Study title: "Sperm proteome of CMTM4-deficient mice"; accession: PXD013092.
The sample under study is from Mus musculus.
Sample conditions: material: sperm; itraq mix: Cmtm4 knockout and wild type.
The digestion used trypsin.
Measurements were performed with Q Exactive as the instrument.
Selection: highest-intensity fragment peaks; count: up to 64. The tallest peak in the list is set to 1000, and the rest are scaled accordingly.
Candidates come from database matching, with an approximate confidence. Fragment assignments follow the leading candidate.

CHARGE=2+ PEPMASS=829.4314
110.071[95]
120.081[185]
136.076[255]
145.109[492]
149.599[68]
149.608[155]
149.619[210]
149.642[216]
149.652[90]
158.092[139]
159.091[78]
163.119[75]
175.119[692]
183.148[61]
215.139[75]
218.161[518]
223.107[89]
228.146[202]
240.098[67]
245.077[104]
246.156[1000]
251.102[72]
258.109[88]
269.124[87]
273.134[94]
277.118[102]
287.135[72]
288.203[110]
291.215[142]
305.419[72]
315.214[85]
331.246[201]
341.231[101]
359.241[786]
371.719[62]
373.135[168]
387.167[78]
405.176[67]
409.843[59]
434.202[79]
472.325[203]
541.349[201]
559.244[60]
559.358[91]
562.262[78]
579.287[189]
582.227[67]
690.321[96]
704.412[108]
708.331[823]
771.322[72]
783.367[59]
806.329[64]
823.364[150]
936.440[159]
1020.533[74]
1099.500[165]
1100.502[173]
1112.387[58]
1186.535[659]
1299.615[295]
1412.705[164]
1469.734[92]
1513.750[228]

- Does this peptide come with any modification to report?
  Modified: yes (an iTRAQ 4-plex tag on the N-terminus).

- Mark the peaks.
  175.12 y1, 579.29 y4, 708.33 y5, 823.36 y6, 936.44 y7, 1099.50 y8, 1186.54 y9, 1299.62 y10, 1412.71 y11, 246.16 b1, 359.24 b2, 472.33 b3, 559.36 b4, 158.09 y1-NH3, 287.14 y2-NH3, 434.20 y3-NH3, 562.26 y4-NH3, 690.32 y5-H2O, 806.33 y6-NH3, 341.23 b2-H2O, 541.35 b4-H2O, 704.41 b5-H2O, 218.16 a1, 331.25 a2, 223.11 int. SY-CO, 240.10 int. EQ-H2O, 245.08 int. DE, 251.10 int. SY, 258.11 int. EQ, 277.12 int. FE, 373.14 int. DEQ, 387.17 int. EQF-H2O, 405.18 int. EQF, 120.08 imm(F), 136.08 imm(Y), 145.11 cleaved tag, 1100.50 y8 13C

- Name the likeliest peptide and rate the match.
  (itraq4)-TIISYIDEQFER
Confidence: very strong, 99%